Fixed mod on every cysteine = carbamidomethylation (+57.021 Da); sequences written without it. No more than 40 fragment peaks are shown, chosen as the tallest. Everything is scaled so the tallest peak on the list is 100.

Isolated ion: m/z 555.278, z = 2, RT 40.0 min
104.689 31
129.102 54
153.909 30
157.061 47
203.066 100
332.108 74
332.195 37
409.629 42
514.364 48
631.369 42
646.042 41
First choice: SDEFVSIANK
Confidence: very likely, 90%
Mods: none
Precursor neutral mass: 1108.541 Da
Order not fixed by the main ion series: S1-D2, V5-I7, A8-K10
Peaks accounted for:
104.689 31 unassigned
129.102 54 y1-H2O
153.909 30 unassigned
157.061 47 unassigned
203.066 100 b2
332.108 74 b3
332.195 37 y3
409.629 42 unassigned
514.364 48 unassigned
631.369 42 y6
646.042 41 unassigned

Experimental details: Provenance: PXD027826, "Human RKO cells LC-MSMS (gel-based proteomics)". Identification of proteins interacting with PD-L1 in human RKO colorectal cancer cells, to find trafficking regulators of PD-L1. PD-L1 was immunoprecipitated from cell lysate, with IgG immunoprecipitation as a negative control, and the precipitates were analysed by gel-based LC-MS/MS. Sample details: organism: Homo sapiens; strain: RKO; material: cell lysate; treatment: IgG control pull-down; extract: immunoprecipitate, in-gel tryptic digest. The enzyme used for digestion was trypsin. Acquired on LTQ Orbitrap Elite with HCD.